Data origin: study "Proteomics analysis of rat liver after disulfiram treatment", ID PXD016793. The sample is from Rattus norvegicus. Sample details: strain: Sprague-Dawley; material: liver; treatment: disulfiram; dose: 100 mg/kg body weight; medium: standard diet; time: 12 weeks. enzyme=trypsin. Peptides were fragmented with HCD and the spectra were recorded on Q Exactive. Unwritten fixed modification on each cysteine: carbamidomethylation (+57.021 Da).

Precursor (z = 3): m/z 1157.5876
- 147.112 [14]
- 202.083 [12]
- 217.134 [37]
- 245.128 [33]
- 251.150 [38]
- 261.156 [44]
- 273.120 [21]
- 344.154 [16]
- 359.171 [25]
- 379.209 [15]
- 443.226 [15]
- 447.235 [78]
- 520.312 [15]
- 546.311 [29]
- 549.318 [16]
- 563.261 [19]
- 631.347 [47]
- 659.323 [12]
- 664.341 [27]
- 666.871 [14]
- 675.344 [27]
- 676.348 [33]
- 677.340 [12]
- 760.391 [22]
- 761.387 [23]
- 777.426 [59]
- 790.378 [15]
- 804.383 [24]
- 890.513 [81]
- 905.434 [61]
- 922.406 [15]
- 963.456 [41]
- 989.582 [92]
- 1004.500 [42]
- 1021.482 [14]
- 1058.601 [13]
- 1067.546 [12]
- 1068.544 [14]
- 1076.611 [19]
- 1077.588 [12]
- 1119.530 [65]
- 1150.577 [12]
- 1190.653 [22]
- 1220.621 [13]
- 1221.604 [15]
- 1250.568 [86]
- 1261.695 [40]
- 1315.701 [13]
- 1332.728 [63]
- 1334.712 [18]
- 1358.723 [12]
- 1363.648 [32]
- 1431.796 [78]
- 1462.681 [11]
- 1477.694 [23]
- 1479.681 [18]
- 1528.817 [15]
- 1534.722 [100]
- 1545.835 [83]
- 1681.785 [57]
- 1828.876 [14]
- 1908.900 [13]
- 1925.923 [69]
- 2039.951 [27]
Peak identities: y1 147.11 | y2 261.16 | y3 447.24 | y4 546.31 | y5 675.34 | y6 804.38 | y7 905.43 | y8 1004.50 | y9 1119.53 | y10 1250.57 | y11 1363.65 | y12 1477.69 | y13 1534.72 | y14 1681.79 | y15 1828.88 | y16 1925.92 | y16^2 963.46 | y17 2039.95 | b2 251.15 | b3 379.21 | b5 549.32 | b6 664.34 | b7 777.43 | b8 890.51 | b9 989.58 | b10 1076.61 | b11 1190.65 | b12 1261.70 | b12^2 631.35 | b13 1332.73 | b13^2 666.87 | b14 1431.80 | b15 1545.84 | y16-NH3 1908.90 | b7-NH3 760.39 | b10-H2O 1058.60 | b13-NH3 1315.70 | b15-NH3 1528.82 | int. SN 202.08 | int. PF-CO 217.13 | int. PF 245.13 | int. SNA 273.12 | int. SNAA 344.15 | int. NPF 359.17 | int. PFFGN 563.26 | int. PFFGNL 676.35
Peptide call: LHQGIDILVSNAAVNPFFGNLMDVTEEVWNK, probability 0.99
Chemical formula: C157H240N40O47S; Calculated monoisotopic mass: 3469.7340 Da; Intensity explained: 87%; Species: Rattus norvegicus; Neutral mass: 3469.741 Da